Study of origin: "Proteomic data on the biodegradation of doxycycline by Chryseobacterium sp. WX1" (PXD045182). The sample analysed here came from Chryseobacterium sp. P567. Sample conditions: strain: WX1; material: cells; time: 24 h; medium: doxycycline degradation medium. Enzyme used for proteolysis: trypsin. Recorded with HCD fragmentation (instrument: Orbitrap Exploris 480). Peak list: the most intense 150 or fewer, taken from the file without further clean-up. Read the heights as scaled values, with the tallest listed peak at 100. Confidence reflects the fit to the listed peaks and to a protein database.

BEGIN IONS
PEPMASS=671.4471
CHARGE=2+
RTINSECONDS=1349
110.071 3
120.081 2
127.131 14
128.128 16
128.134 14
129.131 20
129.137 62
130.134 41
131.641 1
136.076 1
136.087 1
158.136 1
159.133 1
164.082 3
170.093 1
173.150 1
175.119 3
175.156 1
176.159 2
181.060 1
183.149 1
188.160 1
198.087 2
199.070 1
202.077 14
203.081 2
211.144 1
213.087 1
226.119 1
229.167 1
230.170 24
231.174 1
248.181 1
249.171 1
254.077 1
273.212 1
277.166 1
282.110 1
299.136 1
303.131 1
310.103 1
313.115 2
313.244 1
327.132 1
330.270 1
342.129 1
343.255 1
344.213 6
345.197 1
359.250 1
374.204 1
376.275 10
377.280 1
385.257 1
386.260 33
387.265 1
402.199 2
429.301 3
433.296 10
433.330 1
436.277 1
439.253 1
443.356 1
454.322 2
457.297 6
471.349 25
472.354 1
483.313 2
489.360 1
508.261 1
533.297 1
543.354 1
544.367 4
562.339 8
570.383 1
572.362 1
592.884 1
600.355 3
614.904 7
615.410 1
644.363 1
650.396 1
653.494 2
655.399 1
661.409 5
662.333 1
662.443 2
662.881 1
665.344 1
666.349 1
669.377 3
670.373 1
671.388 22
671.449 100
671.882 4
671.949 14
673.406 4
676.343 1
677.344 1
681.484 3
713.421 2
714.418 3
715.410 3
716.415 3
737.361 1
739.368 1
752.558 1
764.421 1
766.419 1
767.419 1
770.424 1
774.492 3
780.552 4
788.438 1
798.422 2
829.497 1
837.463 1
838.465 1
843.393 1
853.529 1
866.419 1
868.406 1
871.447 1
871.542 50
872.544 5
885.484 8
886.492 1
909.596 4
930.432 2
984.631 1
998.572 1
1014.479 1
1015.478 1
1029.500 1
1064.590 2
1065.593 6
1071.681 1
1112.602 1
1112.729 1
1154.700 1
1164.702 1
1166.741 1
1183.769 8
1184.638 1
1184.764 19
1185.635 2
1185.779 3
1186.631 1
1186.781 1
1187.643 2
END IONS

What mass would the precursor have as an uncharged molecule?
1340.880 Da, where the mass equals 2 times (m/z − 1.00728).

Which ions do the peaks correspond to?
m/z 127.13: reporter ion
m/z 128.13: reporter ion
m/z 128.13: reporter ion
m/z 129.13: reporter ion
m/z 129.14: reporter ion
m/z 130.13: reporter ion
m/z 230.17: whole tag
m/z 231.17: whole tag M+1
m/z 359.25: y_1-NH3
m/z 376.28: y_1
m/z 377.28: y_1 M+1
m/z 433.30: y_2
m/z 436.28: y_6^2+
m/z 439.25: int(PLVE)
m/z 443.36: a_2
m/z 454.32: b_2-NH3
m/z 471.35: b_2
m/z 472.35: b_2 M+1
m/z 562.34: y_3
m/z 614.90: y_7^2+
m/z 615.41: y_7^2+ M+1
m/z 653.49: a_4
m/z 661.41: y_4
m/z 662.44: precursor-H2O^2+
m/z 671.45: precursor^2+
m/z 671.95: precursor^2+ M+1
m/z 681.48: b_4
m/z 752.56: a_5
m/z 774.49: y_5
m/z 780.55: b_5
m/z 853.53: y_6-H2O
m/z 871.54: y_6
m/z 872.54: y_6 M+1
m/z 909.60: b_6

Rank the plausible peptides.
1. LK[TMT6plex]PLVEGK[TMT6plex], 0.99